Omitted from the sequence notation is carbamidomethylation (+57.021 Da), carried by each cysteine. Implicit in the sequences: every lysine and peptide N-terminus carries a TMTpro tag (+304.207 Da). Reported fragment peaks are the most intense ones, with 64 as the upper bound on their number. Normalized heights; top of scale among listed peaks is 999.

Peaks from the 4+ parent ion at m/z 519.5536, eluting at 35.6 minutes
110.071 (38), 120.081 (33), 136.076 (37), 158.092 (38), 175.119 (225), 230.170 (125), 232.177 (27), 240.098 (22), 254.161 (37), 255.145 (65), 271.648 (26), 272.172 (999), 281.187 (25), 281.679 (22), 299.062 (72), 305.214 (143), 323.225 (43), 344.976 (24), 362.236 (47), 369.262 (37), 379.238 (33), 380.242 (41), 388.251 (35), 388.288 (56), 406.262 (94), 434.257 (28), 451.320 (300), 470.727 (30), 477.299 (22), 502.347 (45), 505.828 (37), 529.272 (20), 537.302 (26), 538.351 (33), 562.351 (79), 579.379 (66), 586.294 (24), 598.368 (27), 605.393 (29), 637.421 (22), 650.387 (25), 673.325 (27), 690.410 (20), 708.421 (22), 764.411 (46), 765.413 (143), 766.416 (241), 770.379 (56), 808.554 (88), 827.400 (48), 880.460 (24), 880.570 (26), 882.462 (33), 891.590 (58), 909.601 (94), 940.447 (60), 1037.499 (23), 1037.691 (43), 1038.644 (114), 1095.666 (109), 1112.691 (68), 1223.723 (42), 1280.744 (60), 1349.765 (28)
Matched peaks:
mz,ion
281.679,y2-NH3++
305.214,whole tag
369.262,b1++
451.320,y1
562.351,y2-NH3
579.379,y2
690.410,y3-H2O
708.421,y3
808.554,b2
891.590,b3-H2O
909.601,b3
1038.644,b4
1095.666,b5
1223.723,b6
1280.744,b7
1349.765,b8-H2O
Leading candidate: KATEGQGSEQK (99%)
Monoisotopic mass: 2074.1840 Da | Matched intensity: 28% | Backbone bonds with an ion: 10 of 10 | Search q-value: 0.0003 | Species: Bos taurus | Residues whose order the peaks leave open: none

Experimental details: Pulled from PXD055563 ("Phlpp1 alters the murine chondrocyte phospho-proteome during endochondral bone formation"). Sample from Mus musculus. Experimental condition: material: chondrocytes; extract: total protein (unenriched); fraction: 07. The digesting enzyme was trypsin. Spectra from Orbitrap Fusion Lumos.